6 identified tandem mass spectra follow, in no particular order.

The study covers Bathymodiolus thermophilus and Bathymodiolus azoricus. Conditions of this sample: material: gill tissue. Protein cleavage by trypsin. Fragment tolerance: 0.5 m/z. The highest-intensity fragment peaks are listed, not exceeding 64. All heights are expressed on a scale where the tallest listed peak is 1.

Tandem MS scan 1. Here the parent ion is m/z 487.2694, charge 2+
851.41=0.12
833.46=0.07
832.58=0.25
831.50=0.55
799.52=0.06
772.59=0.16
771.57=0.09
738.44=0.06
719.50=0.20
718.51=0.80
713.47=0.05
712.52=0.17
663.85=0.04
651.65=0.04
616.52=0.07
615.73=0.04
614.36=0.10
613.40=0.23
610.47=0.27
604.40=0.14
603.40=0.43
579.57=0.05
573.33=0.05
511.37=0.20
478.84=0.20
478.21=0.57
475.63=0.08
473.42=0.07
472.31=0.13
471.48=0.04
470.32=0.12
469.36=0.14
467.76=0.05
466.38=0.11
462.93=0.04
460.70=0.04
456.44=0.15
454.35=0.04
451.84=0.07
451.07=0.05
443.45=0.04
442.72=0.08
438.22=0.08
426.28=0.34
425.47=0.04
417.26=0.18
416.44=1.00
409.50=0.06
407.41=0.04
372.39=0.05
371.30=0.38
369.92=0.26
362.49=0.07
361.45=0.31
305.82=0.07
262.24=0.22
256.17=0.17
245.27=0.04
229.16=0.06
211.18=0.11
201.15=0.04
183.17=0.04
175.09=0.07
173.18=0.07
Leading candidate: AALDLEVSR
Assignment confidence: 99%
Next best: -
Theoretical neutral mass: 972.5240 Da
Precursor error: +0.2 ppm
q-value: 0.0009
Residues whose order the peaks leave open: L5-E6
Labelled peaks: 175.09 y1 | 245.27 y2-NH3 | 256.17 b3 | 262.24 y2 | 361.45 y3 | 362.49 y3 iso1 | 371.30 b4 | 372.39 b4 iso1 | 416.44 y7++ | 451.84 y8++ | 466.38 b5-H2O | 472.31 y4-H2O | 478.21 precursor-H2O++ | 603.40 y5 | 604.40 y5 iso1 | 613.40 b6 | 614.36 b6 iso1 | 712.52 b7 | 713.47 b7 iso1 | 718.51 y6 | 719.50 y6 iso1 | 799.52 b8 | 831.50 y7 | 832.58 y7 iso1

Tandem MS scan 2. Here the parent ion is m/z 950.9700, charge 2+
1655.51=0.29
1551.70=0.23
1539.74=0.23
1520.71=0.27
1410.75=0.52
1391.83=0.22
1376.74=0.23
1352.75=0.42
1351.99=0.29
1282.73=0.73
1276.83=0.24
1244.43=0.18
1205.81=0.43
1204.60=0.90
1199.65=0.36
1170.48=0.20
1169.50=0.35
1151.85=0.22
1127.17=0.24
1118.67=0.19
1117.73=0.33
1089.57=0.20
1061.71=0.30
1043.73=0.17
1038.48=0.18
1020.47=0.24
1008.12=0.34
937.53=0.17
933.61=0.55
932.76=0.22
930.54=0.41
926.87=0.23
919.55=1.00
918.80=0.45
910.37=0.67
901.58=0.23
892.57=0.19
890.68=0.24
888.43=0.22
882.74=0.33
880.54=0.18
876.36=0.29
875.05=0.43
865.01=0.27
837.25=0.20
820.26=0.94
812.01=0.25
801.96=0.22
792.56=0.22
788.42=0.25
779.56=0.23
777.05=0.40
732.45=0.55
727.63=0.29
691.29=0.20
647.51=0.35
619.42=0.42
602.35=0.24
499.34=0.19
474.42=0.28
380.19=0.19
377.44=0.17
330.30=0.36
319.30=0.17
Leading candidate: VYSSLM[Oxidation]SGLSQLQQDTK
Assignment confidence: 99%
Next best: -
Theoretical neutral mass: 1899.9248 Da
Precursor error: +0.3 ppm
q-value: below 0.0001
Residues whose order the peaks leave open: S4-M6, G8-Q11, Q14-K17
Labelled peaks: 474.42 y8++ or y4-NH3 | 602.35 y5-NH3 | 619.42 y5 | 732.45 y6 | 820.26 y15++ | 901.58 y16++ | 1117.73 y10 | 1118.67 y10 iso1 | 1169.50 b11 | 1170.48 b11 iso1 | 1204.60 y11 | 1282.73 b12 | 1410.75 b13 | 1520.71 b14-H2O | 1551.70 y14

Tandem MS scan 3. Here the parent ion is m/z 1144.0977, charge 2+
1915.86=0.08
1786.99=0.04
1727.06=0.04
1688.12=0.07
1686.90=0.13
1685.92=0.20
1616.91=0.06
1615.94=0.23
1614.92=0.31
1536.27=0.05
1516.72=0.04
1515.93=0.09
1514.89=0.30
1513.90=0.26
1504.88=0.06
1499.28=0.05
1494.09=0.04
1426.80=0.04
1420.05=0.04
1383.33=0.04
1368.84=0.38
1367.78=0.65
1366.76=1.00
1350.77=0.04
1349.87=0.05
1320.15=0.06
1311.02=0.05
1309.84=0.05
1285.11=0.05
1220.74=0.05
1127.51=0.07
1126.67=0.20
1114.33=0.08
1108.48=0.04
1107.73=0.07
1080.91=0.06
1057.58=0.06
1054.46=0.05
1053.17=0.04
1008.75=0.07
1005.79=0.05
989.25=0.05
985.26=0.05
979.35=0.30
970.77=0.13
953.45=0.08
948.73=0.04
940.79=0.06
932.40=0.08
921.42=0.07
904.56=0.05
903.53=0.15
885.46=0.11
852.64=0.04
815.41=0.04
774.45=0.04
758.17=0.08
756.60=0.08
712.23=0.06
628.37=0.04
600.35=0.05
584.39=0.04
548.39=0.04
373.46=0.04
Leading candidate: GASDGTIATFPTNTTTHLQIIK
Assignment confidence: 99%
Next best: -
Theoretical neutral mass: 2286.1856 Da
Precursor error: -2.1 ppm
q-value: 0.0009
Residues whose order the peaks leave open: G1-D4, G5-I7, P11-T14, T16-L18, I20-K22
Labelled peaks: 373.46 y3 | 584.39 b7-H2O | 774.45 b9 | 852.64 y7 | 903.53 b10-H2O | 904.56 b10-H2O iso1 | 921.42 b10 | 953.45 y8 | 979.35 y18++ | 1366.76 y12 | 1367.78 y12 iso1 | 1513.90 y13 | 1514.89 y13 iso1 | 1614.92 y14 | 1615.94 y14 iso1 | 1685.92 y15 | 1686.90 y15 iso1 | 1786.99 b18

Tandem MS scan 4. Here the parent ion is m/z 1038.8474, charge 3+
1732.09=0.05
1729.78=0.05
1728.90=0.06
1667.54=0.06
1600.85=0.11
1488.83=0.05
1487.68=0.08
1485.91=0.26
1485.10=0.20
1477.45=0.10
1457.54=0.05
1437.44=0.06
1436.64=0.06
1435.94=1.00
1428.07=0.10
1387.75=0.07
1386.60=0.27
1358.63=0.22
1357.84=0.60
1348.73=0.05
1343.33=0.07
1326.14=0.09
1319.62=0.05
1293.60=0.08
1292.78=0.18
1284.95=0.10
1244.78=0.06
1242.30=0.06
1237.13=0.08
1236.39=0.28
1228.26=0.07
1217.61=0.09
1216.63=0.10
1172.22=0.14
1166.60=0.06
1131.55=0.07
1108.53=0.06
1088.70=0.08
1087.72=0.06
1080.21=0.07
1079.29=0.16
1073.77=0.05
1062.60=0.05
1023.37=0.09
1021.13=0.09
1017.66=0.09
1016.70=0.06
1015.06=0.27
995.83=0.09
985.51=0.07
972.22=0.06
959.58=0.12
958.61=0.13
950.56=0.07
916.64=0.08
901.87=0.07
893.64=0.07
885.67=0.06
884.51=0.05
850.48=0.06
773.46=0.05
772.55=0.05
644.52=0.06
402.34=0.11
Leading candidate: AVMQEANSADREALLEGLEEGQEIEGVVK
Assignment confidence: 90%
Next best: -
Theoretical neutral mass: 3113.5187 Da
Precursor error: +0.5 ppm
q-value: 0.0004
Residues whose order the peaks leave open: A1-Q4, E5-E16, G21-E23, G26-V28
Labelled peaks: 402.34 y4 | 644.52 y6 | 893.64 b17++ | 958.61 y9 | 1079.29 b20++ | 1087.72 y10 | 1216.63 y11 | 1217.61 y11 iso1 | 1236.39 b23++ | 1292.78 b24++ | 1343.33 y25++ | 1485.10 b28++ | 1728.90 b16 | 1729.78 b16 iso1

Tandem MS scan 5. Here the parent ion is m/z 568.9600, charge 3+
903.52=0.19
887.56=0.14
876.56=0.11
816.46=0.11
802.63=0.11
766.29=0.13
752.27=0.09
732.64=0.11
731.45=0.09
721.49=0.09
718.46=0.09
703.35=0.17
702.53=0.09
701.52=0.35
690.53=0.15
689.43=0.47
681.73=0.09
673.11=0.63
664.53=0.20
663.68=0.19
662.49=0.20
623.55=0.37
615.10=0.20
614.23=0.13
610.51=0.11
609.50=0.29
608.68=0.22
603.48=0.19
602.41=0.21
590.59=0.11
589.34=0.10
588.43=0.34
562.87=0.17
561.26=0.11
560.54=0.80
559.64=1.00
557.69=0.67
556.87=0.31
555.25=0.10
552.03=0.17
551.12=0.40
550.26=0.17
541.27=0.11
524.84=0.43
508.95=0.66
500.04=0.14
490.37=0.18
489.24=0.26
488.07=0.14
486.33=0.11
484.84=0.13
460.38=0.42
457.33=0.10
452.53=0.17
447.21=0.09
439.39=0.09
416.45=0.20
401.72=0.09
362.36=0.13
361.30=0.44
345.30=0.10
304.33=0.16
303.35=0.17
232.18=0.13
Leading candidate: DFRGELGQLTQVGER
Assignment confidence: 99%
Next best: -
Theoretical neutral mass: 1703.8591 Da
Precursor error: -0.5 ppm
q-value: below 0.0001
Residues whose order the peaks leave open: D1-E5, G7-Q8, E14-R15
Labelled peaks: 303.35 b5++ | 345.30 y6++ | 361.30 y3 | 362.36 y3 iso1 | 452.53 b8++ | 460.38 y4 | 500.04 b9-H2O++ | 508.95 b9++ | 551.12 y10++ | 559.64 b10++ | 588.43 y5 | 589.34 y5 iso1 | 623.55 b11++ | 673.11 b12++ | 689.43 y6 | 690.53 y6 iso1 | 701.52 b13++ | 718.46 b6 | 802.63 y7 | 903.52 b8

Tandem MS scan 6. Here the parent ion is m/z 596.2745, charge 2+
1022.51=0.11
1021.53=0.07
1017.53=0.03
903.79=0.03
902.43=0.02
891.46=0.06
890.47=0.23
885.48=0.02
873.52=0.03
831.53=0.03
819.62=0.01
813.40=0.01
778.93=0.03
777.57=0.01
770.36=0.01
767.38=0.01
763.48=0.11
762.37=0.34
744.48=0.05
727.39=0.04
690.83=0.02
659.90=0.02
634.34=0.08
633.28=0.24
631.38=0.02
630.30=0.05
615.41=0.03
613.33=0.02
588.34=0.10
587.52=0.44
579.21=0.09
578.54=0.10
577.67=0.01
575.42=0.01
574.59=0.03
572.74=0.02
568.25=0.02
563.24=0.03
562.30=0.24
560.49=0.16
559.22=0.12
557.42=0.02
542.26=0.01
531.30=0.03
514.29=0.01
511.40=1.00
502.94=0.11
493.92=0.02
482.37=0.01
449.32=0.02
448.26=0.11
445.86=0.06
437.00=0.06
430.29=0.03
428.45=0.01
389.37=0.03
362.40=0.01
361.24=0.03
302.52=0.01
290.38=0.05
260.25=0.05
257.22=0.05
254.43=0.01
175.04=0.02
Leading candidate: AVMQEANSADR
Assignment confidence: 99%
Next best: -
Theoretical neutral mass: 1190.5350 Da
Precursor error: -0.5 ppm
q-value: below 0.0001
Residues whose order the peaks leave open: A1-V2
Labelled peaks: 175.04 y1 | 361.24 y3 | 445.86 y8++ | 448.26 y4 | 449.32 y4 iso1 | 511.40 y9++ | 531.30 a5 | 559.22 b5 | 562.30 y5 | 563.24 y5 iso1 | 587.52 precursor-H2O++ | 615.41 y6-H2O | 630.30 b6 | 631.38 b6 iso1 | 633.28 y6 | 634.34 y6 iso1 | 727.39 b7-NH3 | 744.48 b7 | 762.37 y7 | 763.48 y7 iso1 | 831.53 b8 | 890.47 y8 | 891.46 y8 iso1 | 902.43 b9 | 1017.53 b10 | 1021.53 y9